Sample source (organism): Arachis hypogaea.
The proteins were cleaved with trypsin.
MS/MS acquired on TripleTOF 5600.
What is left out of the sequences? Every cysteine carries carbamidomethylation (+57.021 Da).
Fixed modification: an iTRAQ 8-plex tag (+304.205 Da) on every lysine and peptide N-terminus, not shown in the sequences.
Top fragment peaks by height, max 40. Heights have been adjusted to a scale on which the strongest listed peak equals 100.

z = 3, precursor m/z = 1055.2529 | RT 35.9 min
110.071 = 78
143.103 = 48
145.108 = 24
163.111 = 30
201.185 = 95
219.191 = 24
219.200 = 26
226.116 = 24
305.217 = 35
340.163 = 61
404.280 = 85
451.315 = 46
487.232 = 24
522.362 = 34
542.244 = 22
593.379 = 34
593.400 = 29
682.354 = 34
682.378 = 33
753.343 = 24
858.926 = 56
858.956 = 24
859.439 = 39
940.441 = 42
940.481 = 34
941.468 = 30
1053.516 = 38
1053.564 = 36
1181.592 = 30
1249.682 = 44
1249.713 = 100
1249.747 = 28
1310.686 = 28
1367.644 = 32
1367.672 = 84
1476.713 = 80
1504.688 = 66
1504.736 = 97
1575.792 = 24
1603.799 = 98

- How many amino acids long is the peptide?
  23 amino acid residues.

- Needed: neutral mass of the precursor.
  3162.737 Da, the result of (m/z minus 1.00728) times 3.

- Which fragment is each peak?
  * 451.315 = y1 +K
* 522.362 = y2 +A
* 593.400 = y3 +A
* 1249.713 = y9
* 404.280 = b1 +V
* 682.378 = b3 +YD
* 940.441 = b5 +EE
* 1053.564 = b6 +L
* 1181.592 = b7 +Q
* 1367.672 = b9 +EG
* 1504.736 = b10 +H
* 1603.799 = b11 +V
* 858.956 = b12++ +L
* 340.163 = int. PQN
* 487.232 = int. PQNF
* 110.071 = H immonium
* 305.217 = intact tag

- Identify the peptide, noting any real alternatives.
  VYDEELQEGHVLVVPQNFAVAAK
Confidence: firm

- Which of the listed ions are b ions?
  b1, b3, b5, b6, b7, b9, b10, b11 and b12.